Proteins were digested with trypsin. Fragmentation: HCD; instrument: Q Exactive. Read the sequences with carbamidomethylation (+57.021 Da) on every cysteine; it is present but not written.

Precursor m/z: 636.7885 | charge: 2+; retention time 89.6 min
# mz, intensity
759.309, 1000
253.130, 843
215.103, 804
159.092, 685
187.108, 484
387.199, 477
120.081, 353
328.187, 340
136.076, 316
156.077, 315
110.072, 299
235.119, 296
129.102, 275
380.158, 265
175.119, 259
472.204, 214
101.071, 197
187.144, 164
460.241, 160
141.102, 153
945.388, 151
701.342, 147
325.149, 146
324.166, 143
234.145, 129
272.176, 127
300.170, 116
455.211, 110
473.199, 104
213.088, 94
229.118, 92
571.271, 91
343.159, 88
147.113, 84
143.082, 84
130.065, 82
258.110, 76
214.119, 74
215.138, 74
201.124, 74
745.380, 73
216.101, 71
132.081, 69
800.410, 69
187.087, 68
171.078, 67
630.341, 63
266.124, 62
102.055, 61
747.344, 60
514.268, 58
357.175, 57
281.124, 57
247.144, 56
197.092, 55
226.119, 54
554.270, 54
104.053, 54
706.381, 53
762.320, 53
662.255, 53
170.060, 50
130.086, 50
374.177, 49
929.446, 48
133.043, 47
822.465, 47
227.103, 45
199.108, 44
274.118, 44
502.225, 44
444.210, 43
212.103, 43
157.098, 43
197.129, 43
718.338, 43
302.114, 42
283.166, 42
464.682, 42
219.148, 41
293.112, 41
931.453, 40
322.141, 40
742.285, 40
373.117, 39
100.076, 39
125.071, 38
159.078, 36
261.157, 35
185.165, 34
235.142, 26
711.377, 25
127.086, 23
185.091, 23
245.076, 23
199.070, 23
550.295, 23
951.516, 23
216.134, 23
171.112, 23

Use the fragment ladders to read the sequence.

Precursor: m/z 636.7885; charge: 2+; neutral mass: 1271.562 Da.

Reading from the C-terminal end, the y series starts at water plus a proton (19.018):
y1 175.119: +156.101 = R
y3 387.199: +212.080 = tentatively D + P, order unknown
y4 502.225: +115.026 = D
y5 662.255: +160.030 = C(+57.02)
y6 759.309: +97.054 = P
y7 945.388: +186.079 = W
Final y -> MH+: 327.18 = a stretch that the mass alone does not identify

The b ions, taken from the N-terminus, build up from a proton (1.007):
b2 215.103: +214.096 = tentatively D + V, order unknown
b3 328.187: +113.084 = L/I
b4 514.268: +186.081 = W

From these steps alone: [214.096 Da]LWPCD[212.080 Da]R. Leu and Ile weigh the same, so both are written L.

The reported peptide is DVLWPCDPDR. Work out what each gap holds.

214.096 Da is DV, whose residues add up to 214.095.
212.080 Da is PD, whose residues add up to 212.080.
Total: 1271.560 Da calculated, 1271.562 Da from the precursor.

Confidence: 99%
Fragment assignments: {"133.043": "imm. C(cam)", "159.092": "imm. W", "175.119": "y1", "187.108": "a2", "197.092": "b2-H2O", "215.103": "b2", "328.187": "b3", "373.117": "internal PCD", "380.158": "y6++", "387.199": "y3", "464.682": "y7-NH3++", "473.199": "y7++", "502.225": "y4", "514.268": "b4", "662.255": "y5", "742.285": "y6-NH3", "759.309": "y6", "945.388": "y7"}